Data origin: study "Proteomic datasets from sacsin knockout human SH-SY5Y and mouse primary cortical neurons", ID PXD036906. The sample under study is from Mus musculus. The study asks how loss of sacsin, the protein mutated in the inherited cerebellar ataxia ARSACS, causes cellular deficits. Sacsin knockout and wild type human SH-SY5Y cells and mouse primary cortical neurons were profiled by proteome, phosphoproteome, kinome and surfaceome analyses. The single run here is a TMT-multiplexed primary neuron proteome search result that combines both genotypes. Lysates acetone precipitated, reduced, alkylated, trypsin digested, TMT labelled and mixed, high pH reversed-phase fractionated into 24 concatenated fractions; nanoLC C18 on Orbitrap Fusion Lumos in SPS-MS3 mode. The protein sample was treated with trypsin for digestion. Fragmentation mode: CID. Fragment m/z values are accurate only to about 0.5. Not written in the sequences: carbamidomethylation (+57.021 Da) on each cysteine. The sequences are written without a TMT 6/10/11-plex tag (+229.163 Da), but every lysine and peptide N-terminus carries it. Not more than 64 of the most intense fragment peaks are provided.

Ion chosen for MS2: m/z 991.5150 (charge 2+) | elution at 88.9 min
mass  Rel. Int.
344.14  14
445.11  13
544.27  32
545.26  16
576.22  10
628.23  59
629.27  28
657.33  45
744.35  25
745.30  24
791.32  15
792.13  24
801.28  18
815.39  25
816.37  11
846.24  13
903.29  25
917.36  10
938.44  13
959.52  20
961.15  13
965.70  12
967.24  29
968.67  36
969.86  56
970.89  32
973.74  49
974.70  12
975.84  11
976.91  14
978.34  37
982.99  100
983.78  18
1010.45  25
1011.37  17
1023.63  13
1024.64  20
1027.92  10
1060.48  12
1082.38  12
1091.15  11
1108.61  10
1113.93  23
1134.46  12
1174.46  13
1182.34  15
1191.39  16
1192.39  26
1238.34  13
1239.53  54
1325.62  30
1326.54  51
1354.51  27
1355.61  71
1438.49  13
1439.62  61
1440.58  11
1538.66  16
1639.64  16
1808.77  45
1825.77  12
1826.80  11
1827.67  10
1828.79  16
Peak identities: y6 628.23, y7 791.32, y13 1325.62, y14 1438.49, b1 344.14, b2 445.11, b3 544.27, b4 657.33, b5 744.35, b6 801.28, b8 959.52, b9 1060.48, b11 1354.51, b10-NH3 1174.46, y6 13C 629.27
Peptide call: NTVLSGGTTMYPGIADR (50%); NTVLSGGTTMYPGLADR (50%)
Precursor neutral mass: 1981.015 Da